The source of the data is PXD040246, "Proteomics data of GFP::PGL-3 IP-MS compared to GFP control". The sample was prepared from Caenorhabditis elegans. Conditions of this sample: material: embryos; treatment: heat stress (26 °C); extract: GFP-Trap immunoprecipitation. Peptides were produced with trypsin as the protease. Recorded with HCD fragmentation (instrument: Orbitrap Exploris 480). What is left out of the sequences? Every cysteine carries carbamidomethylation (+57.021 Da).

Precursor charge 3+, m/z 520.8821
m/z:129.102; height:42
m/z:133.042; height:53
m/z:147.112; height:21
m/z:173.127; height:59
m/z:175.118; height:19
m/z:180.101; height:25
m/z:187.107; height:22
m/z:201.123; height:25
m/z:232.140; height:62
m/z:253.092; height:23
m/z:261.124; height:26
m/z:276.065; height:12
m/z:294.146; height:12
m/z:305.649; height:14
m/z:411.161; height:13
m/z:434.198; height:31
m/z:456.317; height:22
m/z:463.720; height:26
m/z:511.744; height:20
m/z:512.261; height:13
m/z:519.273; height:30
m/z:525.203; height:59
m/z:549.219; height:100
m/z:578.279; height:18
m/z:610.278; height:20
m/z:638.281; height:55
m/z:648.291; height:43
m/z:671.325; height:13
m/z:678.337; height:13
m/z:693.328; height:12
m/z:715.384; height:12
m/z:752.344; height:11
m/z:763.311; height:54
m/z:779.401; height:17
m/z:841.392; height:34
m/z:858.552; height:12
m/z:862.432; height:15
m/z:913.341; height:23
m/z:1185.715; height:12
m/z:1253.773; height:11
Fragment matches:
mz,ion
175.118,y1
232.140,y2
434.198,y4
549.219,y5
648.291,y6
763.311,y7
253.092,b2
411.161,b4
525.203,b5
638.281,b6
913.341,b8
276.065,int CD
133.042,C(cam) immonium
First choice: DHSANLCDVDSDGR (0.99)
Modified residues: only the fixed ones
Formula: C59H93N21O27S
Theoretical neutral mass: 1559.6270 Da
Explained intensity: 49%
Cleavages seen: 10 of 13
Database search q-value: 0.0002
Protein match: ANK_REP_REGION domain-containing protein (CELE_F22G12.4, O45398)
Position in protein: 709-722